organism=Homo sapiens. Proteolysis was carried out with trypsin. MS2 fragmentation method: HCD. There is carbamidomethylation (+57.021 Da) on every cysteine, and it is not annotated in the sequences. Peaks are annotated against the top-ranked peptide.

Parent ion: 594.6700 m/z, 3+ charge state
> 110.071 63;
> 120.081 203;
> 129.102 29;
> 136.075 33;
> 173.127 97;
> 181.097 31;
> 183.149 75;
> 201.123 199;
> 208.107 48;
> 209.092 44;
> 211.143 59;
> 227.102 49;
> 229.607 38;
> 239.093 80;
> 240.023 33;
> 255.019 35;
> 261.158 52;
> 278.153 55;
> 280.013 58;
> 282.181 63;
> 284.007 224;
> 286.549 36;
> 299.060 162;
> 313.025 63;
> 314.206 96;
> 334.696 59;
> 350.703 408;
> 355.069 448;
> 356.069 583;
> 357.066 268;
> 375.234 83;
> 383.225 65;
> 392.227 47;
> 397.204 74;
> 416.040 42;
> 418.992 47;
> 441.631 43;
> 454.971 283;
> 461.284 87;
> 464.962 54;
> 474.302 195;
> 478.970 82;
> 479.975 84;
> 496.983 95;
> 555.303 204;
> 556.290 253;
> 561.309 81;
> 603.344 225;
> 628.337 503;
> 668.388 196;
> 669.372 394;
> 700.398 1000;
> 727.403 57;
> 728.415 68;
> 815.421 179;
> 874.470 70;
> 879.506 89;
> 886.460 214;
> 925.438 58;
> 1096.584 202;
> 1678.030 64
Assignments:
mz,ion
110.07,H immonium
173.13,internal VT-CO
183.15,internal PL-CO
201.12,internal VT
208.11,b2-H2O
209.09,b2-NH3
211.14,internal PL
227.10,internal PE
278.15,b5-H2O²⁺
282.18,internal PLA
334.70,b6-H2O²⁺
350.70,y6²⁺
375.23,y3
383.23,b7-H2O²⁺
392.23,b7²⁺
397.20,internal PLAD
461.28,internal PLHL
474.30,y4
555.30,b5-H2O
556.29,b5-NH3
603.34,y5
668.39,b6-H2O
669.37,b6-NH3
700.40,y6
815.42,y7
879.51,b8-NH3
886.46,y8
Peptide matches:
  QPPLHLPLADPEVVTR - 0.99
Explained intensity: 51% | Backbone bonds with an ion: 7 of 15 | Precursor neutral mass: 1780.988 Da